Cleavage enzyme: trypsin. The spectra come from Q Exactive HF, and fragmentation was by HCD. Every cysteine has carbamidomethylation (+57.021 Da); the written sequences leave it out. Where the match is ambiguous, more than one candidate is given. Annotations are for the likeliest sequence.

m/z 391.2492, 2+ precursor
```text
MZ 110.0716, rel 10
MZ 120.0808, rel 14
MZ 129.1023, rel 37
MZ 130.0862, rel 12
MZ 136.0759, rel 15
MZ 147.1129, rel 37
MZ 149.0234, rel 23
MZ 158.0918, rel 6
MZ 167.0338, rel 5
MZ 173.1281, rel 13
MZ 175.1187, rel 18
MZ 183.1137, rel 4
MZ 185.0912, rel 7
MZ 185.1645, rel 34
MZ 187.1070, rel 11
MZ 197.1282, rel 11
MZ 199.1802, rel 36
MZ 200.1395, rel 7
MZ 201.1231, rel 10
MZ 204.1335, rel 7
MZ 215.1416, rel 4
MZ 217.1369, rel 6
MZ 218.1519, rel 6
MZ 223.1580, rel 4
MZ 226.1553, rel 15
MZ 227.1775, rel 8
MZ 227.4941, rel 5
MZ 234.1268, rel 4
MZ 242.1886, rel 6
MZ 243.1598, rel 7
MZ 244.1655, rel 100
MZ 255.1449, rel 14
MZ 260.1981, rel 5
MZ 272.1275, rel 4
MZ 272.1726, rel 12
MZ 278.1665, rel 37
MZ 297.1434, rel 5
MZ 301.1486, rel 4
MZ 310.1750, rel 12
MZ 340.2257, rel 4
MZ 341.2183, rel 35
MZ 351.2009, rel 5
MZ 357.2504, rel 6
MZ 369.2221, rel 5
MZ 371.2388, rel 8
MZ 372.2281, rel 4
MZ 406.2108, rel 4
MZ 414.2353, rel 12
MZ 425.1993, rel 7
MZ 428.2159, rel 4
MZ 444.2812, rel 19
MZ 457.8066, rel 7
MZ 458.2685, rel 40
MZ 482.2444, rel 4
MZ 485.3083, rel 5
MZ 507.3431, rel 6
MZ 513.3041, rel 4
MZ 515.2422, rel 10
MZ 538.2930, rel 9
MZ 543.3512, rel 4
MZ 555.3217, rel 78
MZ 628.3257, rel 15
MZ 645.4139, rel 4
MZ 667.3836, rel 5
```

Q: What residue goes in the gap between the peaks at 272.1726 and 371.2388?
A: That is a gap of 99.0662, so it matches valine (V) (residue mass 99.0684).

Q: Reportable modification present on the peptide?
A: No, none to report.

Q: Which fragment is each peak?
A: {"y1": 175.1187, "y2": 272.1726, "y3": 371.2388, "y4": 458.2685, "y5": 555.3217, "y5++": 278.1665, "b2": 227.1775, "y1-NH3": 158.0918, "y2-NH3": 255.1449, "y5-NH3": 538.2930, "a2": 199.1802}

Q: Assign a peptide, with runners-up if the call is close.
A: ILPSVPR
Confidence: 0.95

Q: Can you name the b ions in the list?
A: b2.